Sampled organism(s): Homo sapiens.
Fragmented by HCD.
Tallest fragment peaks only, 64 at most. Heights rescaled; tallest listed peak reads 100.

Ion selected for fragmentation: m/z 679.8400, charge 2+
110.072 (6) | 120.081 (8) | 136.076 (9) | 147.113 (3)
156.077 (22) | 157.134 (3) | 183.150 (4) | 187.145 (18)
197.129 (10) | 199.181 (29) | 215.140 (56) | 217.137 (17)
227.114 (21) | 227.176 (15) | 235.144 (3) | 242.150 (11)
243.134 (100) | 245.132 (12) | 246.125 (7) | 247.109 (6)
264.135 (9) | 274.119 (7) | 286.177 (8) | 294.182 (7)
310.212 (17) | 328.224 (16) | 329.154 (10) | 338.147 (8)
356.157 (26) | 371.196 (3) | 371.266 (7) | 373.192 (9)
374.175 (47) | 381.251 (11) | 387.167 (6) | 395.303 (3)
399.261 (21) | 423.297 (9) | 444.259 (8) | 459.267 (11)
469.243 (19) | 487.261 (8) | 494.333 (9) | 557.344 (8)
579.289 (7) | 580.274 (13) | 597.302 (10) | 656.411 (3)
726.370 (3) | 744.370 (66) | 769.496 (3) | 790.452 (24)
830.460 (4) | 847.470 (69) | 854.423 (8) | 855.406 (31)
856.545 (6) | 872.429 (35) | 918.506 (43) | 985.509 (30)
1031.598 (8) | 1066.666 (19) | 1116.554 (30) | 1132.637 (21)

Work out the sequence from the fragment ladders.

Precursor: m/z 679.8400; charge: 2+; neutral mass: 1357.665 Da.

For the y series, read from the C-terminus and start from water plus a proton (19.018):
y1 156.077: +137.059 = H
y2 227.114: +71.037 = A
y3 356.157: +129.043 = E
y4 469.243: +113.086 = L/I
y5 597.302: +128.059 = Q
y6 744.370: +147.068 = F
y7 872.429: +128.059 = Q
y8 985.509: +113.080 = L/I
y9 1116.554: +131.045 = M
Taking the last y ion from MH+ leaves 242.12 = perhaps E + L/I, or K + N, or N + Q (order unknown)

b fragments, read from the N-terminus, starting with one proton (1.007):
b2 243.134: +242.127 = perhaps E + L/I, or K + N (order unknown)
b3 374.175: +131.041 = M
b4 487.261: +113.086 = L/I

From these steps alone: [242.127 Da]MLQFQLEAH. Each L may be isoleucine.

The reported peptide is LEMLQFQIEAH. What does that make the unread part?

242.127 = LE (calculated 242.127)
Calculated mass 1357.670 Da; observed 1357.665 Da.

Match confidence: fairly confident
Ion assignments:
Imm-H	110.072
Imm-F	120.081
y1	156.077
a2	215.140
internal ML-CO	217.137
y2	227.114
internal LQ	242.150
b2	243.134
internal ML	245.132
y3-H2O	338.147
y3	356.157
internal QIE	371.196
internal MLQ	373.192
b3	374.175
a4	459.267
y4	469.243
b4	487.261
y5-H2O	579.289
y5-NH3	580.274
y5	597.302
y6	744.370
y7-H2O	854.423
y7-NH3	855.406
y7	872.429
y8	985.509
y9	1116.554